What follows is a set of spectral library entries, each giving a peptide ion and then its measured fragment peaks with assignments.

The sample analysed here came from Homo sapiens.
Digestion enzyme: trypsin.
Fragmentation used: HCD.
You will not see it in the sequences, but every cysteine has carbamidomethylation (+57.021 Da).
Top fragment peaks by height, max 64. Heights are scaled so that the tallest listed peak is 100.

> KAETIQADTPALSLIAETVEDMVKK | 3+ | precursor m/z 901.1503
1149.582=100 [y10]  1078.544=55 [y9]  949.503=47 [y8]  505.318=46 [y4]  848.458=46 [y7]
1262.671=41 [y11]  129.103=40 [y1-H2O]  543.316=38 [b5]  749.392=36 [y6]  620.340=36 [y5]
1263.691=29  275.210=29 [y2]  857.442=28 [b8]  329.182=24 [b3]  711.381=23 [b14-H2O++]
655.347=23 [b13-NH3++]  654.841=21 [b13-H2O++]  147.113=21 [y1]  958.488=20 [b9]  671.374=20 [b6]
742.411=17 [b7]  1264.663=16  476.251=15  895.478=14 [precursor-NH3+++]  1439.798=14 [b14]
1016.535=14  1081.569=14  777.436=14  1308.677=13 [b13-H2O]  959.479=13
525.306=13 [b5-H2O]  663.845=12 [b13++]  200.139=12 [b2]  1126.571=8 [b11]  311.171=8 [b3-H2O]
282.183=8 [internal PAL]  130.086=8 [y1-NH3]  1326.688=8 [b13]  549.306=8  1462.787=8 [y13]
711.894=7  631.836=7 [y11++]  367.013=7  351.203=7  1081.076=6
697.354=6  1060.527=6 [y9-H2O]  1375.752=6 [y12]  430.231=6 [b4]  1080.068=6 [y20++]
923.490=5  725.406=5  931.483=5 [y8-H2O]  1263.940=5  720.893=5
1131.568=5 [y10-H2O]  768.419=5 [b15-NH3++]  1554.910=5  923.001=5 [y17++]  1287.671=5
551.286=5  980.491=5  611.318=5 [b12-H2O++]  369.213=5 [internal PALS]
Probability correct: 99%

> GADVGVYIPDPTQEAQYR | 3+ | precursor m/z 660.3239
992.482=100 [y8]  602.784=80 [y10++]  320.161=74 [internal GVY]  244.093=69 [b3]  537.281=63 [y4]
213.087=60 [internal PD]  666.321=58 [y5]  136.076=56 [imm(Y)]  794.379=55 [y6]  315.166=54 [a4]
499.252=52 [b6]  1204.564=52 [y10]  496.746=46 [y8++]  662.315=42 [b7]  315.041=40
775.395=40 [b8]  593.777=35 [y10-H2O++]  249.160=35 [internal YI-CO]  382.173=31 [b5-H2O]  400.182=31 [b5]
343.163=30 [b4]  757.382=27 [b8-H2O]  644.306=27 [b7-H2O]  354.177=25  187.108=24
433.245=22 [internal GVYI]  496.989=22  466.241=22 [y3]  129.066=21 [b2]  974.470=20 [y8-H2O]
1186.546=20 [y10-H2O]  481.241=19 [b6-H2O]  185.093=19 [internal PD-CO]  338.182=19 [y2]  545.234=19
263.139=18 [internal VY]  1107.506=17 [y9]  634.318=17 [a7]  129.102=17  277.154=16 [internal YI]
175.119=16 [y1]  397.209=16  955.325=16  633.360=16  471.257=15 [a6]
776.386=14  895.416=12  235.145=10 [internal VY-CO]  471.986=9  539.004=9
755.368=9  211.145=9 [internal IP]  487.739=9 [y8-H2O++]  954.319=8  275.139=8
496.276=8  256.165=8 [internal VGV]  298.140=8  120.081=8  284.011=7
309.157=7  956.299=7  777.364=7  548.278=7
Probability correct: 99%